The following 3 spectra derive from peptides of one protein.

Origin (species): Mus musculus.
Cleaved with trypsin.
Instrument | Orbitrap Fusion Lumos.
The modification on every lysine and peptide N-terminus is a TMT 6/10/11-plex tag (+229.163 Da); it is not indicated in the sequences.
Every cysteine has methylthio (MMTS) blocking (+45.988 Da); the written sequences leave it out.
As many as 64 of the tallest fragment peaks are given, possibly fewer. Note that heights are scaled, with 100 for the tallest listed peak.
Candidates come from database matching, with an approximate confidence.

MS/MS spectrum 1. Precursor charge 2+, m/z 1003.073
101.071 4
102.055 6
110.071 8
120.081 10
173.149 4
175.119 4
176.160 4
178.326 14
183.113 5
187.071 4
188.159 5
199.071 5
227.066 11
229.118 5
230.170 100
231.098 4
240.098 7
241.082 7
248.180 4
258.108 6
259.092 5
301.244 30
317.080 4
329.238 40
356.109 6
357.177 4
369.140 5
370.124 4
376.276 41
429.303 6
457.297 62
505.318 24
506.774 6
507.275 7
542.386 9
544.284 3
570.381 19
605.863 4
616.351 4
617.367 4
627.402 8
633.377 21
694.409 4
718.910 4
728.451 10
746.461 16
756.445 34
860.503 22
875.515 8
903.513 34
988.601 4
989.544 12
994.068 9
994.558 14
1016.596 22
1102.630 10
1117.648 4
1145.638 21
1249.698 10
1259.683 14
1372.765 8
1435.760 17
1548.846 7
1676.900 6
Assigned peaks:
376.276	y1 +K
505.318	y2 +E
633.377	y3 +Q
746.461	y4 +L
860.503	y5 +N
989.544	y6 +E
1102.630	y7 +L
1249.698	y8 +F
1435.760	y10 +GE
1548.846	y11 +L
1676.900	y12 +Q
329.238	b1 +V
457.297	b2 +Q
570.381	b3 +L
627.402	b4 +G
756.445	b5 +E
903.513	b6 +F
1016.596	b7 +L
1145.638	b8 +E
1259.683	b9 +N
1372.765	b10 +L
616.351	y3-NH3
728.451	y4-H2O
301.244	a1
429.303	a2
542.386	a3
875.515	a6
988.601	a7
1117.648	a8
994.068	precursor-H2O^2
994.558	precursor-NH3^2
187.071	int GE
240.098	int QE-H2O
258.108	int QE
357.177	int LEN
101.071	imm(Q)
102.055	imm(E)
120.081	imm(F)
230.170	tag ion
Possible peptides:
1) VQLGEFLENLQEK: 99%

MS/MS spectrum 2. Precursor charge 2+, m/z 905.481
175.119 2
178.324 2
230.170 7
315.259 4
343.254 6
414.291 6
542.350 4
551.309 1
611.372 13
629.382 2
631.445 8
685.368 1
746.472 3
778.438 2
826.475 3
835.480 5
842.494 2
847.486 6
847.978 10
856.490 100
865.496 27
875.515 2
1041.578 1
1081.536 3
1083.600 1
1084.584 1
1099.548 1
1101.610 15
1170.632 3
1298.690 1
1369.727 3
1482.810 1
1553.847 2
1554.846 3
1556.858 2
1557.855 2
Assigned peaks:
175.119	y1 +R
631.445	y3 +KV
746.472	y4 +D
875.515	y5 +E
1101.610	y7 +PE
551.309	y7^2
343.254	b1 +L
414.291	b2 +A
542.350	b3 +Q
1083.600	y7-H2O
1084.584	y7-NH3
1170.632	y8-H3PO4
1298.690	y9-H3PO4
1369.727	y10-H3PO4
685.368	y10-H3PO4^2
611.372	b4-H3PO4
1081.536	b8-H3PO4
315.259	a1
856.490	precursor-H3PO4^2
230.170	tag ion
Possible peptides:
1) LAQS(+79.97)PEEDKVR: 99%

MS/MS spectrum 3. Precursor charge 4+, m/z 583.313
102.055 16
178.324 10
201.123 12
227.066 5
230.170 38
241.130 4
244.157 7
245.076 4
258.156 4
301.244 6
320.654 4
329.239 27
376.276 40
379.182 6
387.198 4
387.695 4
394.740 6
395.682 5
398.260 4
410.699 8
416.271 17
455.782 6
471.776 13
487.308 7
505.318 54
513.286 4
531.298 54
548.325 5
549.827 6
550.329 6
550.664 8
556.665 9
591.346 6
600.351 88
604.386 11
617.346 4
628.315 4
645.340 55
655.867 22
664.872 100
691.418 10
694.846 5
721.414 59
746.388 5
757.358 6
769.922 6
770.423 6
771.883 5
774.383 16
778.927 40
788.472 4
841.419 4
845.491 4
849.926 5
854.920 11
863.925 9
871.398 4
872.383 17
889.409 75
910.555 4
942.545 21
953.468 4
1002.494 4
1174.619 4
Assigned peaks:
376.276	y1 +K
505.318	y2 +E
604.386	y3 +V
691.418	y4 +S
788.472	y5 +P
394.740	y5^2
845.491	y6 +G
942.545	y7 +P
471.776	y7^2
549.827	y8^2 +R
600.351	y9^2 +T
664.872	y10^2 +E
721.414	y11^2 +L
778.927	y12^2 +D
329.239	b1 +V
416.271	b2 +S
531.298	b3 +D
645.340	b4 +N
774.383	b5 +E
889.409	b6 +D
1002.494	b7 +L
694.846	b10^2 +ETR
771.883	b12^2 +PG
863.925	b14^2 +PS
487.308	y2-H2O
244.157	y2-H2O^2
591.346	y9-H2O^2
655.867	y10-H2O^2
769.922	y12-H2O^2
398.260	b2-H2O
513.286	b3-H2O
628.315	b4-NH3
757.358	b5-NH3
871.398	b6-H2O
872.383	b6-NH3
854.920	b14-H2O^2
301.244	a1
617.346	a4
746.388	a5
227.066	int ED-H2O
245.076	int ED
258.156	int TR
387.198	int ETR
102.055	imm(E)
230.170	tag ion
550.329	y8^2 isotope
770.423	y12-H2O^2 isotope
Possible peptides:
1) VSDNEDLETRPGPSVEK: 99%

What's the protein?
Cardiomyopathy-associated protein 5 (Cmya5, Q70KF4).